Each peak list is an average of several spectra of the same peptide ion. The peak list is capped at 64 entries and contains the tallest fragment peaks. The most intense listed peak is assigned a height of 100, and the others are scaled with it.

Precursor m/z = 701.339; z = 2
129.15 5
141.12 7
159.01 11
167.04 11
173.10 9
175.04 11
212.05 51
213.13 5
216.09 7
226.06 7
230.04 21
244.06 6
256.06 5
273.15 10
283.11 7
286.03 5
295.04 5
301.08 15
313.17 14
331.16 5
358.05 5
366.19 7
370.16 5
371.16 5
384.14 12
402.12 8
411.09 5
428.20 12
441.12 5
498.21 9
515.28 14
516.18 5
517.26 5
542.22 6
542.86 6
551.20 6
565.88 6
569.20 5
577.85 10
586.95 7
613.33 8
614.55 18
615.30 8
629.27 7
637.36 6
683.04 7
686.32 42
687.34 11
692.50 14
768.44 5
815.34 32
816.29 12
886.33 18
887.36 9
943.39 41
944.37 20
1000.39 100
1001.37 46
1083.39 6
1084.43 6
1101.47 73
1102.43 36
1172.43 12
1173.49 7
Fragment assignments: 175.04 y1, 371.16 y3, 428.20 y4, 515.28 y5, 629.27 y6, 686.32 y7, 815.34 y8, 886.33 y9, 943.39 y10, 1000.39 y11, 1101.47 y12, 551.20 y12++, 1172.43 y13, 586.95 y13++, 159.01 b2, 230.04 b3, 301.08 b4, 402.12 b5, 516.18 b7, 887.36 b11, 256.06 y2-H2O, 411.09 y4-NH3, 1083.39 y12-H2O, 1084.43 y12-NH3, 542.22 y12-H2O++, 577.85 y13-H2O++, 613.33 y14-H2O++, 141.12 b2-H2O, 212.05 b3-H2O, 283.11 b4-H2O, 384.14 b5-H2O, 441.12 b6-H2O, 569.20 b8-H2O, 273.15 a4, 498.21 b7-H2O or y5-NH3, 692.50 parent-H2O++, 687.34 y7 isotope, 816.29 y8 isotope, 944.37 y10 isotope, 1001.37 y11 isotope, 1102.43 y12 isotope, 1173.49 y13 isotope
Match: ASAATGGAEGNSGPVR (firm, 99%)
Share of listed intensity explained: 83% | Cleavages seen: 13 of 15

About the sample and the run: The sample comes from Zea mays. Fragmentation | HCD. Fragment masses are of low resolution, good to about 0.5 m/z.